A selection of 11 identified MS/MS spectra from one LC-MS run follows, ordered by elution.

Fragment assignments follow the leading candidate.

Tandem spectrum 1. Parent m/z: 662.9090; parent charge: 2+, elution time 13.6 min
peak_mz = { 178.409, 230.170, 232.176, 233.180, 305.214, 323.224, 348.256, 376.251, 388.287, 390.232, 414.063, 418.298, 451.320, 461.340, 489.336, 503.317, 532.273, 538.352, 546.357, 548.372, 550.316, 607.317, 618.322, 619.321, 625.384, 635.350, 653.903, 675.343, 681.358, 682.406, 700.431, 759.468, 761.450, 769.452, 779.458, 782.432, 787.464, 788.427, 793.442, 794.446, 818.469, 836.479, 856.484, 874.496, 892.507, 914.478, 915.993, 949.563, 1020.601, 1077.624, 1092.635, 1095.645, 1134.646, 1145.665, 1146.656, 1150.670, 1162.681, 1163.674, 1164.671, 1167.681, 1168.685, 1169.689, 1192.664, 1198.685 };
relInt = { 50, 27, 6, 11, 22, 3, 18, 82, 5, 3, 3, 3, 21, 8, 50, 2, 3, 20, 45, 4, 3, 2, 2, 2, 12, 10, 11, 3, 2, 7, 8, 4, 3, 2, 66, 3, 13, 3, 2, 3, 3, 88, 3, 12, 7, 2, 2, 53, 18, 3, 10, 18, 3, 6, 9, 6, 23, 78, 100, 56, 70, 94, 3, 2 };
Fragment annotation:
y6: 836.479
b1: 376.251
y5: 779.458
y7: 949.563
b2: 489.336
b3: 546.357
cleaved tag: 305.214
y1: 451.320
y2: 538.352
a1: 348.256
b6: 787.464
b7: 874.496
y3: 625.384
p-18^2: 653.903
a2: 461.340
b5: 700.431
y4: 682.406
a6: 759.468
y6-18: 818.469
b7-18: 856.484
y5^2: 390.232
y5-18: 761.450
b6-18: 769.452
Best hit: [TMTpro]-ALGPGSSK[TMTpro] - 99%
Modified residues: a TMTpro tag on the N-terminus and a TMTpro tag on K8 | Precursor mass error: +2.0 ppm | Matched intensity: 46% | Bonds covered: 7 of 7 | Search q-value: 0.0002 | Taxon: Homo sapiens | Residues whose order the peaks leave open: none

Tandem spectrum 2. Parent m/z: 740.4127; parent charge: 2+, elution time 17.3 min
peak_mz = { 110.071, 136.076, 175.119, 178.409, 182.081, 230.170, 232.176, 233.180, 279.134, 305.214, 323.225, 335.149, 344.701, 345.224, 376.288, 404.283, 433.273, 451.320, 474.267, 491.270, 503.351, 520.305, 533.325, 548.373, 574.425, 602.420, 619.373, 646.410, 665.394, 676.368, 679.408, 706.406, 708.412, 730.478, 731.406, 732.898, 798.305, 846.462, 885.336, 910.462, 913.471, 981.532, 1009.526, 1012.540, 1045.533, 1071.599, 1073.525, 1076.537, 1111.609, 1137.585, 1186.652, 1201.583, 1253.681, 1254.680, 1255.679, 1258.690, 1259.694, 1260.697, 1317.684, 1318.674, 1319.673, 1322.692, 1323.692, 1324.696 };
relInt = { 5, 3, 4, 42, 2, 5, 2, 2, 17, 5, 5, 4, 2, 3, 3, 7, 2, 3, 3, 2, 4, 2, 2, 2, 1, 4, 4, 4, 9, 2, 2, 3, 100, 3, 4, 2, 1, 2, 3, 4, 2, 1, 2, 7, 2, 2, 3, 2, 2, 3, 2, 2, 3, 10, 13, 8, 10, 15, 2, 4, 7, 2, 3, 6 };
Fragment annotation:
p-64^2: 708.412
y9-64: 1012.540
b1: 404.283
cleaved tag: 305.214
b3: 602.420
b2: 503.351
p-18^2: 731.406
y1: 175.119
b4: 730.478
y3: 345.224
a1: 376.288
y4: 474.267
b7-64: 1071.599
y8-64: 913.471
y9: 1076.537
a3: 574.425
Best hit: [TMTpro]-VVVQM[Oxidation]EEVAR - 90%
Modified residues: a TMTpro tag on the N-terminus and oxidation on M5 | Precursor mass error: +1.4 ppm | Matched intensity: 39% | Bonds covered: 7 of 9 | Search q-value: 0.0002 | Taxon: Homo sapiens | Residues whose order the peaks leave open: M5-E6, V8-A9

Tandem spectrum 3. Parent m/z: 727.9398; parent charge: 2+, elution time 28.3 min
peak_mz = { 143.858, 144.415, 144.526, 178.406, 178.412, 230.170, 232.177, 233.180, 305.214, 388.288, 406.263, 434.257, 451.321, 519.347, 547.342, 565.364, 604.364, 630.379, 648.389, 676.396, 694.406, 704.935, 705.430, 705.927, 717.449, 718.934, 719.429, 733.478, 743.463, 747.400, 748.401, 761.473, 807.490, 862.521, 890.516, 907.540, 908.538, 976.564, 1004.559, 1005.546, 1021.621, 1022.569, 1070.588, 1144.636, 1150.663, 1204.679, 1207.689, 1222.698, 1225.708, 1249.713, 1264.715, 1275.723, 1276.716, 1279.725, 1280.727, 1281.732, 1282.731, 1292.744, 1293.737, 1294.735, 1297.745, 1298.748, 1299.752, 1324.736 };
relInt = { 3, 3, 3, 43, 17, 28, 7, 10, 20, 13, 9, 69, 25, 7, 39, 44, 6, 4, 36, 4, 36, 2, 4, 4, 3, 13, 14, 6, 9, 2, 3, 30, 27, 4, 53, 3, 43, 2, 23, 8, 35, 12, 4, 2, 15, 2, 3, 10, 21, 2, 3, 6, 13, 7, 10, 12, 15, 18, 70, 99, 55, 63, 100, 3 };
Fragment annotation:
b1: 434.257
b5: 890.516
y2: 565.364
y5: 908.538
b2: 547.342
y3: 694.406
b3: 648.389
y6: 1021.621
b4: 761.473
y4: 807.490
y1: 451.321
b6: 1004.559
cleaved tag: 305.214
p-17^2: 719.429
p-18^2: 718.934
a1: 406.263
b4-18: 743.463
a2: 519.347
a4: 733.478
a5: 862.521
y3-18: 676.396
b3-18: 630.379
a6: 976.564
Best hit: [TMTpro]-EITLENK[TMTpro] - 99%
Modified residues: a TMTpro tag on the N-terminus and a TMTpro tag on K7 | Precursor mass error: +0.9 ppm | Matched intensity: 44% | Bonds covered: 6 of 6 | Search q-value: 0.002 | Taxon: Homo sapiens | Residues whose order the peaks leave open: none

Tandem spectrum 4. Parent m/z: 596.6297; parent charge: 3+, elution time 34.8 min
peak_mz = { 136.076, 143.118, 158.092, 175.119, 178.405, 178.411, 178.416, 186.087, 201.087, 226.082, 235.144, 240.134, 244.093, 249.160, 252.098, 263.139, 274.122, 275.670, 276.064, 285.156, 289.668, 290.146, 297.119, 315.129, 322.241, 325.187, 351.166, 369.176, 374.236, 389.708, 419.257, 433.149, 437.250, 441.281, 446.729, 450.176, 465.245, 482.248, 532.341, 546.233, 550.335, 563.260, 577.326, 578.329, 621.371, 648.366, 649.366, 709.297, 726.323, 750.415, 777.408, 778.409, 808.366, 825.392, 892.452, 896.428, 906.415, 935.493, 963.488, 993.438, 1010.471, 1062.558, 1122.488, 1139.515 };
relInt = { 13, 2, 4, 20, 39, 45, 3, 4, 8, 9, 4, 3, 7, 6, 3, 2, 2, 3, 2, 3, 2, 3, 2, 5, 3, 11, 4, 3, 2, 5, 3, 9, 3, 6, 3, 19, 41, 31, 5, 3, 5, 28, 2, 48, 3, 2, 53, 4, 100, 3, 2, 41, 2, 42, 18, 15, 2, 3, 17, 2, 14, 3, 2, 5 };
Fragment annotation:
y5: 726.323
b3: 649.366
b2: 578.329
y6: 825.392
b4: 778.409
b1: 465.245
y4: 563.260
y1: 175.119
y3: 450.176
b5: 892.452
b6: 963.488
y7: 896.428
y8: 1010.471
immonium Y: 136.076
y3-17: 433.149
internal EN-18: 226.082
internal AE: 201.087
internal EN: 244.093
internal AEN: 315.129
a2: 550.335
y9: 1139.515
y1-17: 158.092
y5-17: 709.297
internal VY-28: 235.144
internal NA: 186.087
a3: 621.371
a6: 935.493
a1: 437.250
a4: 750.415
internal NAV: 285.156
y2: 290.146
y4-17: 546.233
b7: 1062.558
internal LC[Carbamidomethyl]: 274.122
y9-17: 1122.488
internal AEN-18: 297.119
internal VY: 263.139
internal C[Carbamidomethyl]D: 276.064
y6-17: 808.366
y8-17: 993.438
Best hit: [TMTpro]-C[Carbamidomethyl]LAENAVYLC[Carbamidomethyl]DR - 99%
Modified residues: a TMTpro tag on the N-terminus, carbamidomethylation on C1 and carbamidomethylation on C10 | Precursor mass error: +0.3 ppm | Matched intensity: 75% | Bonds covered: 11 of 11 | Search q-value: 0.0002 | Residues whose order the peaks leave open: none

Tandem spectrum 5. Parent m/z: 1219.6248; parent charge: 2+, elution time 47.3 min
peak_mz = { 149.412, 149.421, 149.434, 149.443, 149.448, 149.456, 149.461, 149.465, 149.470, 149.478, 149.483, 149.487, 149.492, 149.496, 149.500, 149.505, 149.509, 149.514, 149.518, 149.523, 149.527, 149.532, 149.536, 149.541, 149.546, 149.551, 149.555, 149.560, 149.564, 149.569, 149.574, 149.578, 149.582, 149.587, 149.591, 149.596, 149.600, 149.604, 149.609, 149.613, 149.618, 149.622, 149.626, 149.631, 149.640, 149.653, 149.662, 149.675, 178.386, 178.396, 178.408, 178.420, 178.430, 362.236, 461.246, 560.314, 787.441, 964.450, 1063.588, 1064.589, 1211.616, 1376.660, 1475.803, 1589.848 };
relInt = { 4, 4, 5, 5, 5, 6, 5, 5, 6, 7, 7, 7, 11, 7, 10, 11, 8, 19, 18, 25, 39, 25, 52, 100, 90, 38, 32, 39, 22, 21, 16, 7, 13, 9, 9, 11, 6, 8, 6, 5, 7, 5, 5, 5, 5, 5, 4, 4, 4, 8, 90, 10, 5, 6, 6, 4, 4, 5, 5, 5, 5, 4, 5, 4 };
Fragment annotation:
b1: 362.236
y5: 461.246
b8: 964.450
y10 isotope: 1064.589
y10: 1063.588
y8: 787.441
y6: 560.314
Best hit: [TMTpro]-GPSGC[Carbamidomethyl]SGGPNTVYLQVVAAGSR - 90%
Modified residues: a TMTpro tag on the N-terminus and carbamidomethylation on C5 | Precursor mass error: +0.2 ppm | Matched intensity: 4% | Bonds covered: 6 of 21 | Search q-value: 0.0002 | Taxon: Homo sapiens | Residues whose order the peaks leave open: P2-G8, P9-V12, Y13-L14, Q15-V16, A18-R22

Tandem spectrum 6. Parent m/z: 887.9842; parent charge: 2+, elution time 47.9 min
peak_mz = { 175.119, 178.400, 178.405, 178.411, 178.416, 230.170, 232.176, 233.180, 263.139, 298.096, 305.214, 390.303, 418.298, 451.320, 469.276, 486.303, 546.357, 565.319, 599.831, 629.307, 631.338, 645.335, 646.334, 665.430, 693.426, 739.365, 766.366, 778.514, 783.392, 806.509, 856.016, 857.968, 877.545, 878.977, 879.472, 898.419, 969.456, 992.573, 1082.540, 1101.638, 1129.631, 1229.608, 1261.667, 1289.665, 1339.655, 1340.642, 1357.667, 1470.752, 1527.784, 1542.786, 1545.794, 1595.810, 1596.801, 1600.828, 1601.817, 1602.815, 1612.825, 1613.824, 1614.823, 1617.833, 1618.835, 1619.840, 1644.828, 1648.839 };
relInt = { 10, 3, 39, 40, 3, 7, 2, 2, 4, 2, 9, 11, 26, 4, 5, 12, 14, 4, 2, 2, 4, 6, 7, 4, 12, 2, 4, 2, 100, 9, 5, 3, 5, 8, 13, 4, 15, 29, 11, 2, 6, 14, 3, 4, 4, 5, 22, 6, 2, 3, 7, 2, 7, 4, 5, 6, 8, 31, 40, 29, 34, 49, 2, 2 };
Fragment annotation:
y6: 783.392
b6: 992.573
b1: 418.298
y11: 1357.667
y8: 969.456
y10: 1229.608
b2: 546.357
p-17^2: 879.472
y4: 486.303
b3: 693.426
a1: 390.303
y9: 1082.540
y1: 175.119
cleaved tag: 305.214
b4: 806.509
p-18^2: 878.977
y5: 646.334
b7: 1129.631
b8^2: 645.335
y11-17: 1340.642
y4-17: 469.276
b5: 877.545
y7: 898.419
y6-17: 766.366
b8: 1289.665
a3: 665.430
b7^2: 565.319
y11-18: 1339.655
a8: 1261.667
a4: 778.514
internal HC[Carbamidomethyl]: 298.096
a7: 1101.638
y5-17: 629.307
Best hit: [TMTpro]-LQFIADHC[Carbamidomethyl]PTLR - 99%
Modified residues: a TMTpro tag on the N-terminus and carbamidomethylation on C8 | Precursor mass error: +1.0 ppm | Matched intensity: 52% | Bonds covered: 9 of 11 | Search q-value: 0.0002 | Taxon: Homo sapiens | Residues whose order the peaks leave open: P9-L11

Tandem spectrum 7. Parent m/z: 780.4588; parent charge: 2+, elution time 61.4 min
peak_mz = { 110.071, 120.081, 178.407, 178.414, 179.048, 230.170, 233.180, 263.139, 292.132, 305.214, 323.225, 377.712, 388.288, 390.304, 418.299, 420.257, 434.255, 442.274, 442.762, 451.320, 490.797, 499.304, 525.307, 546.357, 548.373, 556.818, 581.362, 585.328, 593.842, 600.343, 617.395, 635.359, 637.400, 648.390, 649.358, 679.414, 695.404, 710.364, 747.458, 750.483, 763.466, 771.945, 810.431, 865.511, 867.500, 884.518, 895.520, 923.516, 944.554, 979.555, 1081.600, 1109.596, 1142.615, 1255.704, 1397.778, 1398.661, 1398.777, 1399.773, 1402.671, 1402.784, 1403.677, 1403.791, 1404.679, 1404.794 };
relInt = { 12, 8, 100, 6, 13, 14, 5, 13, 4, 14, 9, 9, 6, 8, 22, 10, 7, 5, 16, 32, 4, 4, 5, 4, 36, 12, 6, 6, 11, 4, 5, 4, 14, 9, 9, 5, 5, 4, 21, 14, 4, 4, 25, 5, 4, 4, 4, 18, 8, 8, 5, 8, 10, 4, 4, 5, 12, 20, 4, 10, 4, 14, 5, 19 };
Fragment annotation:
y1: 451.320
b4: 810.431
b1: 418.299
b5: 923.516
y3: 750.483
cleaved tag: 305.214
y2: 637.400
y6: 1142.615
a1: 390.304
y5: 979.555
b6: 1109.596
b2: 581.362
y4: 865.511
b3: 695.404
a6: 1081.600
p-17^2: 771.945
a5: 895.520
Best hit: [TMTpro]-LYNDLWK[TMTpro] - 99%
Modified residues: a TMTpro tag on the N-terminus and a TMTpro tag on K7 | Precursor mass error: +1.7 ppm | Matched intensity: 29% | Bonds covered: 6 of 6 | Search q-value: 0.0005 | Taxon: Homo sapiens | Residues whose order the peaks leave open: none

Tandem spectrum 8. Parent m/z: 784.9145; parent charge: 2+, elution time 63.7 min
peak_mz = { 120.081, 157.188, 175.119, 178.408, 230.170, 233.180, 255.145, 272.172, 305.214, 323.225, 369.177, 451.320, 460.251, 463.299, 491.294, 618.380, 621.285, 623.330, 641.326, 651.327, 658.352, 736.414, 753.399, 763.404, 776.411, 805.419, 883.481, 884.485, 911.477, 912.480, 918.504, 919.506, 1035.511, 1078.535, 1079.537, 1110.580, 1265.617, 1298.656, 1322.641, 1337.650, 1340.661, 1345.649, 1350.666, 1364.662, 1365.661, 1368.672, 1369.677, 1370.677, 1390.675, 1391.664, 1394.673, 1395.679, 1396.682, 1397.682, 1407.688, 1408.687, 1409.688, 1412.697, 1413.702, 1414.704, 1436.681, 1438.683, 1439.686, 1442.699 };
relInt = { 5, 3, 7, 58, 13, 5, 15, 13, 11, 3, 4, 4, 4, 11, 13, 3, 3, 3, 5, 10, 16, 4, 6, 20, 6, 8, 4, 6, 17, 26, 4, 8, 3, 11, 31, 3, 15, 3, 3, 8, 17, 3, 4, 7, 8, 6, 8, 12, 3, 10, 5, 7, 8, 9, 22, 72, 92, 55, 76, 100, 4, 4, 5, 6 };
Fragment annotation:
b4: 911.477
y6: 658.352
y2-17: 255.145
b1: 491.294
y2: 272.172
a1: 463.299
cleaved tag: 305.214
y9: 1078.535
b2: 651.327
y7: 805.419
y1: 175.119
immonium F: 120.081
y6-17: 641.326
y8: 918.504
a3: 736.414
y4: 460.251
a4: 883.481
a2: 623.330
Best hit: [TMTpro]-WC[Carbamidomethyl]LFPTSTPR - 99%
Modified residues: a TMTpro tag on the N-terminus and carbamidomethylation on C2 | Precursor mass error: +0.2 ppm | Matched intensity: 17% | Bonds covered: 7 of 9 | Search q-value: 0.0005 | Taxon: Homo sapiens | Residues whose order the peaks leave open: P5-T6, S7-T8

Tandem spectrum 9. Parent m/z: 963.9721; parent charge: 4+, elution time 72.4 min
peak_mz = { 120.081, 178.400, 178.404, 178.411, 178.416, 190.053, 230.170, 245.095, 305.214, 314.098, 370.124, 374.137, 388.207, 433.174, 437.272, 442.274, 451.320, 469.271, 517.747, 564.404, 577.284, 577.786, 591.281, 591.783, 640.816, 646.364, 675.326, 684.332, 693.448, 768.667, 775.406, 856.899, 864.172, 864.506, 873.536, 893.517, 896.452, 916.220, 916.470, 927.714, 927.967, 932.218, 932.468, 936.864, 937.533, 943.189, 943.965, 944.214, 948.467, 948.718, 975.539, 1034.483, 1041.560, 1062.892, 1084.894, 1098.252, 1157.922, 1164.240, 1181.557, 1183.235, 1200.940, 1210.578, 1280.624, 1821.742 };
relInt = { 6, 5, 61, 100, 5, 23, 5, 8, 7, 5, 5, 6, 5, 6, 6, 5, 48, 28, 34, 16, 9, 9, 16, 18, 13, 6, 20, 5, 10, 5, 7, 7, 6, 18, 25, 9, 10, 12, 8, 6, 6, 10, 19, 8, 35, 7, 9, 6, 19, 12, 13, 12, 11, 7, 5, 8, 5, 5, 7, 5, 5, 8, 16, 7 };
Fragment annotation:
y1: 451.320
y5: 937.533
b7^2: 517.747
y5^2: 469.271
y5-64: 873.536
b10-18^2: 675.326
b8^2 isotope: 591.783
y2: 564.404
b9: 1280.624
b8^2: 591.281
b9^2: 640.816
b7: 1034.483
y3: 693.448
b8: 1181.557
cleaved tag: 305.214
b4: 775.406
b13-18^2: 856.899
internal PM[Oxidation]E: 374.137
internal GM[Oxidation]VE: 433.174
y5-64^2: 437.272
immonium F: 120.081
b3: 646.364
b10^2: 684.332
b4^2: 388.207
b1: 442.274
Best hit: [TMTpro]-HGFESGDFVSFSEVQGM[Oxidation]VELNGNQPM[Oxidation]EIK[TMTpro] - 90%
Modified residues: a TMTpro tag on the N-terminus, oxidation on M17, oxidation on M26 and a TMTpro tag on K29 | Precursor mass error: -1.0 ppm | Matched intensity: 43% | Bonds covered: 11 of 28 | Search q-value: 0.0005 | Taxon: Homo sapiens | Residues whose order the peaks leave open: G2-F3, S5-D7, F11-Q24, P25-M26

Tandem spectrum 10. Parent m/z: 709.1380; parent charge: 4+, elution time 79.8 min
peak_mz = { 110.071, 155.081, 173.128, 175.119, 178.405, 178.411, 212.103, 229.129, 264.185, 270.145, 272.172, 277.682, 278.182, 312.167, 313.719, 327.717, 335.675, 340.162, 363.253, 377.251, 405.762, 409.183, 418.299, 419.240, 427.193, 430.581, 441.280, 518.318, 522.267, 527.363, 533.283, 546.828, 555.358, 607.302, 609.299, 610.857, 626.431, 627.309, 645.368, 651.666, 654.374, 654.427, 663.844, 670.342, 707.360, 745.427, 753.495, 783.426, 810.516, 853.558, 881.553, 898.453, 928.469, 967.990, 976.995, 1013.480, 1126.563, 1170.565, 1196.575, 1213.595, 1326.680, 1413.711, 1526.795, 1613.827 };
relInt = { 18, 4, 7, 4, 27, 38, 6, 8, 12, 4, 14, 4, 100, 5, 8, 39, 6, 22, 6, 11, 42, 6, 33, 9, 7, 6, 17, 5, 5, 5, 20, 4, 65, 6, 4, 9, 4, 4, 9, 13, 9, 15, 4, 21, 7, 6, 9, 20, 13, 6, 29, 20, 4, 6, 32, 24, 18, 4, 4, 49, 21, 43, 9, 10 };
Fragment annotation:
b2^2: 278.182
b2: 555.358
y10: 1213.595
y12: 1413.711
b5^2: 405.762
b3^2: 327.717
b1: 418.299
y18^2: 976.995
b6: 881.553
y8: 1013.480
internal PGGQ: 340.162
y11: 1326.680
y5: 670.342
y6: 783.426
y4: 533.283
y7: 898.453
immonium H: 110.071
y9: 1126.563
b6^2: 441.280
b3: 654.427
y2: 272.172
y18^3: 651.666
b5: 810.516
b4^2: 377.251
y14: 1613.827
b11^2: 654.374
b4: 753.495
y3: 419.240
y13: 1526.795
b10^2: 610.857
b11-18^2: 645.368
internal PGGQS: 427.193
y12^2: 707.360
internal PGG: 212.103
y5^2: 335.675
y10^2: 607.302
b13-18^2: 745.427
a6: 853.558
y18-18^2: 967.990
a2: 527.363
b8^2: 518.318
internal PG: 155.081
b9^2: 546.828
y17^2: 928.469
a3: 626.431
y10-17: 1196.575
y1: 175.119
y11^2: 663.844
Best hit: [TMTpro]-LHVVGAPGGQSLSLSLDDLHNFPR - 99%
Modified residues: a TMTpro tag on the N-terminus | Precursor mass error: +0.8 ppm | Matched intensity: 85% | Bonds covered: 23 of 23 | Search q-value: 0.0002 | Taxon: Homo sapiens | Residues whose order the peaks leave open: none

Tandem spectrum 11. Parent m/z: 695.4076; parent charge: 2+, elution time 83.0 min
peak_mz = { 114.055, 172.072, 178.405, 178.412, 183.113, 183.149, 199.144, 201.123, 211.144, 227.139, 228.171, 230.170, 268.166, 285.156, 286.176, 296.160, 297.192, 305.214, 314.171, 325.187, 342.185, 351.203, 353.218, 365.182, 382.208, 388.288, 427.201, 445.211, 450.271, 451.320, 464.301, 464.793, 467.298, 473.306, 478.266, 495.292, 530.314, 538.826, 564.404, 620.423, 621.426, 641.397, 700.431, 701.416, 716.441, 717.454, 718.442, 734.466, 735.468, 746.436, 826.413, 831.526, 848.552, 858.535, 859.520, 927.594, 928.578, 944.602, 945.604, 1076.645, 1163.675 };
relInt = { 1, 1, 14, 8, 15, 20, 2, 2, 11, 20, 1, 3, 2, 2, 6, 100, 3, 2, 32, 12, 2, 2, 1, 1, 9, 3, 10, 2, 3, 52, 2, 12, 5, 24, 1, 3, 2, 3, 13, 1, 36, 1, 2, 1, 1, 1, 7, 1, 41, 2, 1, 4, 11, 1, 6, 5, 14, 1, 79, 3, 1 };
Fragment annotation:
b3-18: 296.160
y6: 945.604
y1: 451.320
y4: 735.468
y3: 621.426
b3: 314.171
y6^2: 473.306
b2: 227.139
internal PL-28: 183.149
internal LS-18: 183.113
y6-17: 928.578
y2: 564.404
y6-17^2: 464.793
internal PLN: 325.187
internal PL: 211.144
y5: 848.552
b4-18: 427.201
internal PLNG: 382.208
y4-17: 718.442
a3: 286.176
y5-17: 831.526
y7^2: 538.826
internal PLNGL: 495.292
y7: 1076.645
cleaved tag: 305.214
internal LNG: 285.156
a2: 199.144
internal MPL: 342.185
b4: 445.211
y7-17^2: 530.314
internal LS: 201.123
y8: 1163.675
internal NG: 172.072
b8: 826.413
b1: 114.055
y4-18: 717.454
Best hit: [Acetyl]-ALSMPLNGLK[TMTpro] - 99%
Modified residues: acetylation on the N-terminus and a TMTpro tag on K10 | Precursor mass error: -1.1 ppm | Matched intensity: 89% | Bonds covered: 9 of 9 | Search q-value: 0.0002 | Taxon: Homo sapiens | Residues whose order the peaks leave open: none

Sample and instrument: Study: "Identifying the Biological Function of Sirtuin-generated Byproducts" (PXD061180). Organism of origin: Homo sapiens. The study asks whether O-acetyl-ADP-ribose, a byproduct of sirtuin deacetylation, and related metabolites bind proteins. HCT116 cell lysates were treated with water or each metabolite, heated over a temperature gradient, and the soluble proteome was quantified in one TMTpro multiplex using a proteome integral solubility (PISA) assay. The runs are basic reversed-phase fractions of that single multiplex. Sample details: strain: HCT116; material: cell lysate; extract: soluble fraction after 48-58 °C heat gradient; multiplexed treatments: water control, O-acetyl-ADP-ribose, ADP-ribose, nicotinamide, NAD, AMP (1 mM each). The protease here was trypsin. The mass spectrometer used was Orbitrap Fusion Lumos, with HCD as the fragmentation method.